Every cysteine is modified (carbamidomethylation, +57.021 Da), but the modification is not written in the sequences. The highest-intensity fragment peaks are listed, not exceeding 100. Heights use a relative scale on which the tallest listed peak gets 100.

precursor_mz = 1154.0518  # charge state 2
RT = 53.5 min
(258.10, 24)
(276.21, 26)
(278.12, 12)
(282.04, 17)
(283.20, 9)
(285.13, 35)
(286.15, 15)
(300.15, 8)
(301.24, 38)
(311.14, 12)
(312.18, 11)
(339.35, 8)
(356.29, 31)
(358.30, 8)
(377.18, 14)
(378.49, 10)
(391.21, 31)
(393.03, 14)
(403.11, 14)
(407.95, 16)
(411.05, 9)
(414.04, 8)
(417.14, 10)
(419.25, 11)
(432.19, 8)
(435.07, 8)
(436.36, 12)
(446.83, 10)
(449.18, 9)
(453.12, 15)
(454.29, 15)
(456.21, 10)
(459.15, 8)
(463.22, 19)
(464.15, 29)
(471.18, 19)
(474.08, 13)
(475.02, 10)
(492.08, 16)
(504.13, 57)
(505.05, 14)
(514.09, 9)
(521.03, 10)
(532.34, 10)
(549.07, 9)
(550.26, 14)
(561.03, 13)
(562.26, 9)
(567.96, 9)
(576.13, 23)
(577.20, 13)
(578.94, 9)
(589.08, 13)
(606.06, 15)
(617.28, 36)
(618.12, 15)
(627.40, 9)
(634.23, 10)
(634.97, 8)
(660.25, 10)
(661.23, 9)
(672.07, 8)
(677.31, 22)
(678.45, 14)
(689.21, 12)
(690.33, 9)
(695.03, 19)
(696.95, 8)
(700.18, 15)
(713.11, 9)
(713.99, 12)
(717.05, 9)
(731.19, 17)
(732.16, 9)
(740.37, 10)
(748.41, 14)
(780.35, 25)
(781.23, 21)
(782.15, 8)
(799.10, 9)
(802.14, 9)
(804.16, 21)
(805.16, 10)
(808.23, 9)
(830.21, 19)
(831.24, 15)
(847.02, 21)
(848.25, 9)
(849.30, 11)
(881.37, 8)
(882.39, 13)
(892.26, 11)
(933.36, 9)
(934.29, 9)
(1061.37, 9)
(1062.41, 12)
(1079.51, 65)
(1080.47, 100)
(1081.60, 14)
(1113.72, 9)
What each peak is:
276.21	y2 +EK
391.21	y3 +D
504.13	y4 +L
617.28	y5 +I
780.35	y6 +Y
881.37	y7 +T
1079.51	y9 +PT
285.13	b3 +GIN
356.29	b4 +A
471.18	b5 +D
634.23	b6 +Y
748.41	b7 +N
453.12	b5-18
505.05	y4 isotope
618.12	y5 isotope
Peptide matches:
* GINADYNVMSYPTTYILDEK (0.99)
PTMs: none
Molecular formula: C103H155N23O35S
Theoretical neutral mass: 2306.0777 Da
Bonds covered: 12 of 19
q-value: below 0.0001
Protein match: Thioredoxin-like protein YneN (yneN, O31820)
Organism: Bacillus subtilis
Observed mass: 2306.089 Da

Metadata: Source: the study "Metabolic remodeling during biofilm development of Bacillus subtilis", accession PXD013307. Taxonomy: Bacillus subtilis subsp. subtilis NCIB 3610 = ATCC 6051 = DSM 10. Recorded for this sample: strain: NCIB 3610; material: pellicle biofilm cells; time: 32 h. Digestion of the proteins employed trypsin. Tandem mass spectra were obtained by HCD. Fragment masses are of low resolution, good to about 0.5 m/z.